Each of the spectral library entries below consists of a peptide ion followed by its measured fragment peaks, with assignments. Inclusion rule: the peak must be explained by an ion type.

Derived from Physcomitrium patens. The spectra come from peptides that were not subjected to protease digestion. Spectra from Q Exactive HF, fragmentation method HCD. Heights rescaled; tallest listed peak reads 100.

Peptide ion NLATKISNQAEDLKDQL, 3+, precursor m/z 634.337
200.139 100 a2
211.108 5 b2-NH3
228.134 41 b2
242.187 6 int(KI)
244.093 5 int(DQ)
299.172 15 b3
414.272 9 int(LATK)
503.283 19 y4
599.342 6 y5-NH3
616.367 14 y5
731.394 20 y6
801.920 16 y14 2+
828.435 10 y15-H2O 2+
828.929 17 y15-NH3 2+
837.439 55 y15 2+
842.431 7 y7-H2O
860.438 28 y7
931.473 24 y8
1260.606 11 y11
Certainty: 99%